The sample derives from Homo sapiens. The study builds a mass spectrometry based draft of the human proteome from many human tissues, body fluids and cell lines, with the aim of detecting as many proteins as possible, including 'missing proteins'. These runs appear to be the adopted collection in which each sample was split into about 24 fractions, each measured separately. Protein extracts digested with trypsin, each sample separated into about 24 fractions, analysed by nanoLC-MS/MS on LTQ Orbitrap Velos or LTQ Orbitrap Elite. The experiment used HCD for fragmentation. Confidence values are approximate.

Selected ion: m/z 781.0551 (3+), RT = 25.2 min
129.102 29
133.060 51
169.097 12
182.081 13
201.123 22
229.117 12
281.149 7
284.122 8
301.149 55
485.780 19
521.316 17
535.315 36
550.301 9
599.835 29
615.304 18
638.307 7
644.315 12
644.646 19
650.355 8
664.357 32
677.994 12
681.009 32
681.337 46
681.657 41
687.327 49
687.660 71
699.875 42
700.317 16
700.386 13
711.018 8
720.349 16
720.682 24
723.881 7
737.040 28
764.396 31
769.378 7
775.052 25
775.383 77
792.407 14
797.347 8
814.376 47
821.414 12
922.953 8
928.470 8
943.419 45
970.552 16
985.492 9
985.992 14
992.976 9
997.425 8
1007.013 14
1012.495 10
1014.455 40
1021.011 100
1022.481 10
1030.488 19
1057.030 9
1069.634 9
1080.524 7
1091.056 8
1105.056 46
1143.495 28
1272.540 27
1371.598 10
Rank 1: DLKEKKEVVEEAENGRDAPAN (very strong)
Intensity explained: 59%; Protein: Prothymosin alpha (PTMA, P06454); Position in protein: 16-36; Species: Homo sapiens
Explained peaks: y1 (133.060), int AP (169.097), a2 (201.123), b2 (229.117), y3-17 (284.122), y3 (301.149), b8^2 (485.780), b9^2 (535.315), b10^2 (599.835), b11^2 (664.357), b12^2 (699.875), b13^2 (764.396), precursor-18^3 (775.052), precursor-17^3 (775.383), y8-17 (797.347), y8 (814.376), b14^2 (821.414), y9 (943.419), b8 (970.552), b17^2 (985.492), b17^2 isotope (985.992), y18^2 (992.976), y10-17 (997.425), b18-17^2 (1012.495), y10 (1014.455), b18^2 (1021.011), y19^2 (1057.030), b20^2 (1105.056), y11 (1143.495), y12 (1272.540), y13 (1371.598)